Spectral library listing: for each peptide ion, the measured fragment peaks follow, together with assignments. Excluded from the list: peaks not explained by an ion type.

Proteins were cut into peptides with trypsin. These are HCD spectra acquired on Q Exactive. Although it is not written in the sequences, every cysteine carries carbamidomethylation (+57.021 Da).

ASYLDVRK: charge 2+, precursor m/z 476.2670
304.13 284 b3-18
315.70 132 y5^2+
322.14 69 b3
364.19 16 internal SYL
385.25 16 y3-17
392.18 27 internal YLD
397.23 469 y6^2+
402.28 453 y3
431.74 24 y7-18^2+
440.75 419 y7^2+
467.26 98 prec-18^2+
479.21 17 internal SYLD
499.30 14 y4-18
500.28 64 y4-17
517.31 890 y4
550.25 14 b5
612.38 17 y5-18
613.36 48 y5-17
630.39 999 y5
776.43 33 y6-17
793.45 567 y6
880.49 182 y7
Certainty: 0.99